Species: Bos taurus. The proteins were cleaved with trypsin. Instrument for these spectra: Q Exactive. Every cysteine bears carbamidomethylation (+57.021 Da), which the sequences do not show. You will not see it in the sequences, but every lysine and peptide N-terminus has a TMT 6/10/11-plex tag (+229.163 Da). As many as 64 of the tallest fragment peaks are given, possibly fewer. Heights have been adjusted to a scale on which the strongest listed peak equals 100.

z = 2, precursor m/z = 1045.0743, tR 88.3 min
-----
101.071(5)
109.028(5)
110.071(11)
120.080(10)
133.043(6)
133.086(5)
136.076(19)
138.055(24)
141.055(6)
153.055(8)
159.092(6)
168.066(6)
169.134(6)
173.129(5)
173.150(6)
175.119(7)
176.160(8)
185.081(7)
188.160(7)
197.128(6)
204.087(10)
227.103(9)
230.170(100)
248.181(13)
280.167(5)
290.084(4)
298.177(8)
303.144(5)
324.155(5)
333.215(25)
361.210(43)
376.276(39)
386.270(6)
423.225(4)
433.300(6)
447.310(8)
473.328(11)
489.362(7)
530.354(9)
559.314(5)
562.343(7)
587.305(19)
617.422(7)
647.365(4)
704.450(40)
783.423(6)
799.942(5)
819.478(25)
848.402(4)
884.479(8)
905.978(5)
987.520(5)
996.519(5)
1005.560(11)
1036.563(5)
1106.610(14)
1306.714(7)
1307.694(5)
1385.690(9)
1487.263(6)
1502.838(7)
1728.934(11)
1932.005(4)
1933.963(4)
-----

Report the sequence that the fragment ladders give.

Taking the precursor at m/z 1045.0743 with its charge of 2+, we get a neutral mass of 2088.134 Da.

The y-ion series, read from the C-terminus, with a start of 19.018 (water plus a proton):
y1 376.276: +357.258 = K(+229.16)
y2 489.362: +113.086 = L/I
y? 617.422: +128.060 = tentatively Q, or A + G, order unknown
y? 704.450: +87.028 = S
y? 819.478: +115.028 = a mass that would fit D
y? 1005.560: +186.082 = W
y? 1106.610: +101.050 = T
y? 1306.714: +200.104 = tentatively L/I + S, or T + V, order unknown
y? 1502.838: +196.124 = tentatively P + V, order unknown
y? 1728.934: +226.096 = tentatively E + P, order unknown
The last y ion falls 360.21 short of MH+, which corresponds to M with the terminal +229.16

b series, read from the N-terminus, starting from a proton (1.007):
b1 361.210: +360.203 = M with the terminal +229.16
b3 587.305: +226.095 = tentatively E + P, order unknown
b5 783.423: +196.118 = tentatively P + V, order unknown
b6 884.479: +101.056 = T
b? 1385.690: +501.211 = an unresolved gap

Between the cleavages of b 884.479 and y 1106.610, by the precursor mass: 99.06 = V

From these steps alone: M(226.095 Da)(196.118 Da)TVTW(115.028 Da)S(128.060 Da)LK. I and L are not distinguished.

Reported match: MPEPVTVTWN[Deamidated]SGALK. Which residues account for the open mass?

226.095: PE, 226.095 by calculation
196.118: PV, 196.121 by calculation
115.028: N[Deamidated], 115.027 by calculation
128.060: GA, 128.059 by calculation
Total: 2088.133 Da calculated, 2088.134 Da from the precursor.

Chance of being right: 0.99
Annotation:
ion	m/z
imm(W)	159.092
int(PV-CO)	169.134
int(PV)	197.128
int(PE)	227.103
intact tag	230.170
int(PVT-H2O)	280.167
int(PVT)	298.177
int(PEP)	324.155
a1	333.215
b1	361.210
y1	376.276
int(PEPV)	423.225
y2	489.362
a3	559.314
b3	587.305
y4	617.422
y5	704.450
b5	783.423
y6	819.478
b6	884.479
y7	1005.560
precursor-NH3++	1036.563
y8	1106.610
y10	1306.714
b10	1385.690
y12	1502.838
y14	1728.934